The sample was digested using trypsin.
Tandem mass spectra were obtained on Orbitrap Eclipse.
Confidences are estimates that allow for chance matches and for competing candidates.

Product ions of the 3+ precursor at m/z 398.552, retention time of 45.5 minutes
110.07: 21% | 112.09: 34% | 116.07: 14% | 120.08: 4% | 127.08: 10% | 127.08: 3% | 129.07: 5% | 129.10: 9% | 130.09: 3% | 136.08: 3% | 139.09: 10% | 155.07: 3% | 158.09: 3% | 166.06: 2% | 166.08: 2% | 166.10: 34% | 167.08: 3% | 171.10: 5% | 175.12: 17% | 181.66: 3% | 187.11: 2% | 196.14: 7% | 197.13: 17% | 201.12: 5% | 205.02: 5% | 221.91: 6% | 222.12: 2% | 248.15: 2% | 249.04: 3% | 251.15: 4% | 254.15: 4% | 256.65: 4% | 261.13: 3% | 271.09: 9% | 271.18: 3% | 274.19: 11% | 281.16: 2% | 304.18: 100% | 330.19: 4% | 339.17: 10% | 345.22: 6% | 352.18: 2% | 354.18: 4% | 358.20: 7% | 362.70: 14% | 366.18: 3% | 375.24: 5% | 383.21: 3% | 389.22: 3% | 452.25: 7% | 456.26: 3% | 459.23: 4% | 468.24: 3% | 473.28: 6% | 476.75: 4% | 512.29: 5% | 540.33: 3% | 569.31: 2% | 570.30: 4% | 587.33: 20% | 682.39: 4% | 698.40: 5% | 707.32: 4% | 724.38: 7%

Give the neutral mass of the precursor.
Neutral mass: 1192.634 Da; formula: (m/z − 1.00728) × 3.

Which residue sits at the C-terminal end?
Arginine, written R.

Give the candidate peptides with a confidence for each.
QIDLHNQGLR - 0.99

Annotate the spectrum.
H immonium at 110.07, R-NH3 immonium at 112.09, y1-NH3+ at 158.09, y1+ at 175.12, y2-NH3+ at 271.18, b3-H2O+ at 339.17, y3+ at 345.22, b6-H2O++ at 352.18, y6-NH3++ at 354.18, y6++ at 362.70, b4-H2O+ at 452.25, y4-NH3+ at 456.26, y8-NH3++ at 468.24, y4+ at 473.28, y8++ at 476.75, y5-NH3+ at 570.30, y5+ at 587.33, y6+ at 724.38

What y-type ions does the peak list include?
y1, y3, y4, y5, y6 and y8.

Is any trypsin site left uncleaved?
It has none.